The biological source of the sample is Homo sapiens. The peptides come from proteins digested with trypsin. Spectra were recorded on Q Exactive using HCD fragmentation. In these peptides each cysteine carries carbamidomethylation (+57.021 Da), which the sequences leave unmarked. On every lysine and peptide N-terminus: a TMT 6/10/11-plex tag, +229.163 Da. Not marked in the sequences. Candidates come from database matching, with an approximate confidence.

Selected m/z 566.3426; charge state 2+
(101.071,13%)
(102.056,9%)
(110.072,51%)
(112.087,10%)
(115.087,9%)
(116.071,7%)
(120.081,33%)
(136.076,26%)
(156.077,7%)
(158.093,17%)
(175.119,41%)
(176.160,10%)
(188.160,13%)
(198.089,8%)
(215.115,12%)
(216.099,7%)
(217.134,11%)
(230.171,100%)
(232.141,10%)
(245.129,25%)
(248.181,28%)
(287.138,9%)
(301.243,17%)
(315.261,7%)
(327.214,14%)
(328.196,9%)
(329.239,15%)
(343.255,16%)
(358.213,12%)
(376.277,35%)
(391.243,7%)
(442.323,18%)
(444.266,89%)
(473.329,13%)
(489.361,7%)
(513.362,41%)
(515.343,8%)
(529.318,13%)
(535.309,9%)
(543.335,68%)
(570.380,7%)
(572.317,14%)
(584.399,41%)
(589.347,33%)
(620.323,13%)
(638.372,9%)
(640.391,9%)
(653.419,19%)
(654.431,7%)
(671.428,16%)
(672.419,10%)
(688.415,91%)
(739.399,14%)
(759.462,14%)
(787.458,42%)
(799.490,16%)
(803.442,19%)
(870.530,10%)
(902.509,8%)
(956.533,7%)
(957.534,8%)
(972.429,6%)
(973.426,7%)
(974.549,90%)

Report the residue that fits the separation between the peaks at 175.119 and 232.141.
The peaks are 57.022 apart, matching glycine (G) with residue mass 57.021.

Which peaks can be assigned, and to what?
y1 (175.119); y2 (232.141); y5 (589.347); y6 (688.415); y7 (803.442); b1 (329.239); b2 (444.266); b3 (543.335); b4 (640.391); b5 (787.458); y1-17 (158.093); y2-17 (215.115); y3-18 (327.214); y3-17 (328.196); y5-17 (572.317); a1 (301.243); a3 (515.343); a5 (759.462); int(PFI) (358.213); R-17 immonium (112.087); F immonium (120.081); whole tag (230.171)

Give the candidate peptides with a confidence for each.
  VDVPFIGR - very high

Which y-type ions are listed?
y1, y2, y5, y6 and y7.

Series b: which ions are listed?
b1, b2, b3, b4 and b5.

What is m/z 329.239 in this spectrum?
m/z 329.239 = b1; the first residue (V), charge 1+.

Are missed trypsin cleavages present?
Zero.